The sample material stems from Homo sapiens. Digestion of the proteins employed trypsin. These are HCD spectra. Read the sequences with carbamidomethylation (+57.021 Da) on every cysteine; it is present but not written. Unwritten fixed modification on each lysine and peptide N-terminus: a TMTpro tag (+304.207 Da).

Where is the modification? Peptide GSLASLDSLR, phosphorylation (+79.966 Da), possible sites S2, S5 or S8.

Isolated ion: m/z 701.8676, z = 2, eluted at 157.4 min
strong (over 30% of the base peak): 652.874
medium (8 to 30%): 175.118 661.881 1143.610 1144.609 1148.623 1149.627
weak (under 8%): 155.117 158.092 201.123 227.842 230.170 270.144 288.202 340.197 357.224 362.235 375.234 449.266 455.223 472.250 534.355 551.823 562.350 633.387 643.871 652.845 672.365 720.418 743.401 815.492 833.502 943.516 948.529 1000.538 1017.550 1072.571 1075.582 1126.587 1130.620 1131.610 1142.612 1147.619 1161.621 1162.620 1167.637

The peptide is GSLASLDS(ph)LR; the site is S8. Looking at b5 at 720.418, b6 at 833.502 and b7 at 948.529, the match is with S8, not with S5. Take b4 at 633.387, b5 at 720.418 and b7 at 948.529: this evidence fits S8 and not S2.

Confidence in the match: 99%
Assigned peaks:
175.118 y1
288.202 y2
362.235 b1
449.266 b2
562.350 b3
633.387 b4
720.418 b5
833.502 b6
948.529 b7
158.092 y1-NH3
357.224 y3-H3PO4
472.250 y4-H3PO4
672.365 y6-H3PO4
743.401 y7-H3PO4
943.516 y9-H3PO4
815.492 b6-H2O
1017.550 b8-H3PO4
534.355 a3
652.874 precursor-H3PO4^2
201.123 internal SL